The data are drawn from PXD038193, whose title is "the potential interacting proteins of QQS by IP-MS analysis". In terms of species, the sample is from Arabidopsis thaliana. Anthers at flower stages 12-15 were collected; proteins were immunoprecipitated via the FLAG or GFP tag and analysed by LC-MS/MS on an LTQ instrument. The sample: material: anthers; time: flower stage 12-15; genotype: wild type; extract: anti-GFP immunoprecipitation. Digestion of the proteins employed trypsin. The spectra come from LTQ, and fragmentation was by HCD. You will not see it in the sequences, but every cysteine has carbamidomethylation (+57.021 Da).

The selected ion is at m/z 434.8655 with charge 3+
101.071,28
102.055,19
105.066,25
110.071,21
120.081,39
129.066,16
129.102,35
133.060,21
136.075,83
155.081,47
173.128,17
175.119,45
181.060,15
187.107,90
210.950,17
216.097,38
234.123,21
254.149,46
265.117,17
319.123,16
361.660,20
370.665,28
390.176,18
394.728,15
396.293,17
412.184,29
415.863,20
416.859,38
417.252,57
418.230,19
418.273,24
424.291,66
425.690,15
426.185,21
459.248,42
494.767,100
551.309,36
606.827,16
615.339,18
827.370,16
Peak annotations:
175.119: y1 +R
827.370: y7
187.107: a2
101.071: imm. Q
110.071: imm. H
120.081: imm. F
Ranked matches:
1. DVNFGTQDHNR - 0.40
Precursor neutral mass: 1301.575 Da